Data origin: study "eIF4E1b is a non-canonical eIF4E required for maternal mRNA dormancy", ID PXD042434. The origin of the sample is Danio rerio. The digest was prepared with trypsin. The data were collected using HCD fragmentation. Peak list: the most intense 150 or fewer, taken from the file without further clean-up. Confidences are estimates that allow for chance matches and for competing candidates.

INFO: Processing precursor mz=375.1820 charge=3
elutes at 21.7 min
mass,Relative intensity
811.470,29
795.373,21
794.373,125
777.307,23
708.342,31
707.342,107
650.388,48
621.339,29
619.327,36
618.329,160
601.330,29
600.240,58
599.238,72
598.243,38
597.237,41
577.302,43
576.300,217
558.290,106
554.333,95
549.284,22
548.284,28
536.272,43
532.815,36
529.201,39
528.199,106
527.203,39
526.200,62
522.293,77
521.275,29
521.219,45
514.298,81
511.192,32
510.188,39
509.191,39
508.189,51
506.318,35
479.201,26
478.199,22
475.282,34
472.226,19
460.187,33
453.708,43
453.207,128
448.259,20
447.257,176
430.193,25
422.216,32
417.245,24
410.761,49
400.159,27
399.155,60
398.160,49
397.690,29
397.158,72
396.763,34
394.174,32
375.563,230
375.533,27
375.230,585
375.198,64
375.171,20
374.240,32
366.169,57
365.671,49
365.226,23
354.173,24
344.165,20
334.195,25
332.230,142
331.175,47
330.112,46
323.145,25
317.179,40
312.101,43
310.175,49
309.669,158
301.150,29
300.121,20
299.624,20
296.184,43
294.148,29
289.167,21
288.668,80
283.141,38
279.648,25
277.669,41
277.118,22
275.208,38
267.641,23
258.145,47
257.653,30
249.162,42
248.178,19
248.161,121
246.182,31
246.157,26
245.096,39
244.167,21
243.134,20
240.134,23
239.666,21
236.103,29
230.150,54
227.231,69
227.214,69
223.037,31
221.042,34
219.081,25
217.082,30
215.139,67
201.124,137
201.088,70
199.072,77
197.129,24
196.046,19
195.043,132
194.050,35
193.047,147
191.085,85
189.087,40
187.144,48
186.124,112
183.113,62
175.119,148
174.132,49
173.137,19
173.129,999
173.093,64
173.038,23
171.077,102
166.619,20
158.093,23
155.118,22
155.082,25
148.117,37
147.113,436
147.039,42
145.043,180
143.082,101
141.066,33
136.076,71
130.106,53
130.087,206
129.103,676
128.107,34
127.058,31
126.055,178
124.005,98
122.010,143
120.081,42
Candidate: SLESMEDGKK (confidence 99%)
PTMs: none
Chemical formula: C45H78N12O19S
Precursor error: +1.3 ppm
Explained intensity: 37%
Backbone bonds with an ion: 8 of 9
Specificity: one end was not made by the enzyme
Order taken from the database: S1-L2
Fragment assignments: 129.103 = y1-H2O, 130.087 = y1-NH3, 130.106 = y1-H2O+i, 147.113 = y1, 148.117 = y1+i, 166.619 = y3²⁺, 173.129 = a2, 174.132 = a2+i, 183.113 = b2-H2O, 201.124 = b2, 275.208 = y2, 279.648 = y5-H2O²⁺, 301.150 = internal DGK, 332.230 = y3, 354.173 = y6²⁺, 397.690 = y7²⁺, 430.193 = internal EDGK, 447.257 = y4, 448.259 = y4+i, 453.207 = y8-H2O²⁺, 453.708 = y8-H2O²⁺+i, 558.290 = y5-H2O, 576.300 = y5, 577.302 = y5+i, 707.342 = y6, 708.342 = y6+i, 794.373 = y7, 795.373 = y7+i